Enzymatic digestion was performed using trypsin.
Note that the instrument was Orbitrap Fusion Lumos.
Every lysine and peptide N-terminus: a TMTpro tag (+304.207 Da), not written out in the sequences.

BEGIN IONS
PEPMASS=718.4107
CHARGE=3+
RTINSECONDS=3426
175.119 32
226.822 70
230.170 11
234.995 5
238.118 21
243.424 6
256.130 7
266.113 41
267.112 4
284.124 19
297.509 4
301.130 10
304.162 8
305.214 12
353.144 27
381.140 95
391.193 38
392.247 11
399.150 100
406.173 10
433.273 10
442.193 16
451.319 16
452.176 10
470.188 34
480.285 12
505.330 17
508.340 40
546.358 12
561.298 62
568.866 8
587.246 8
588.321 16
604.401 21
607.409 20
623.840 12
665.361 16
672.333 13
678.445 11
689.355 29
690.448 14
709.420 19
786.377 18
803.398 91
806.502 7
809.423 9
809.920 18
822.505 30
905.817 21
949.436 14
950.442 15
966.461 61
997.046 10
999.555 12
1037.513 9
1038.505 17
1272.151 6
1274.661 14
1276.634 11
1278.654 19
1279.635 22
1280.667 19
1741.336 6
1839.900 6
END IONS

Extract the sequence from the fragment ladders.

Precursor record: m/z 718.4107 | charge 3+ | neutral mass 2152.210 Da.

y ladder, read from the C-terminal end, beginning with water plus a proton (19.018):
y1 451.319: +432.301 = K(+304.21)
y2 508.340: +57.021 = G
y3 607.409: +99.069 = V
y4 678.445: +71.036 = A
y5 806.502: +128.057 = Q
MH+ exceeds the last y ion by 1346.72, corresponding to a gap, not read here

The b series goes from the N-terminus, and its starting value is a proton (1.007):
b1 433.273: +432.266 = Q with the terminal +304.21
b2 546.358: +113.085 = L/I
b3 709.420: +163.062 = Y
b4 822.505: +113.085 = L/I

Across the two ladders, b 822.505 to the complement of y 806.502: 525.22 = a gap, not read here

From these steps alone: QLYL[525.22 Da]QAVGK. L stands for leucine or isoleucine, which have the same mass.

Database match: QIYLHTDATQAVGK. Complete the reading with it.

HTDAT weighs 525.218, for the gap of 525.22.
The whole peptide comes to 2152.214 Da, against 2152.210 measured.

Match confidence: secure, 99%
Fragment annotation: 305.214 -> whole tag, 433.273 -> b1, 451.319 -> y1, 480.285 -> b5++, 508.340 -> y2, 546.358 -> b2, 588.321 -> b7++, 607.409 -> y3, 623.840 -> b8++, 665.361 -> b9-H2O++, 678.445 -> y4, 709.420 -> b3, 806.502 -> y5, 822.505 -> b4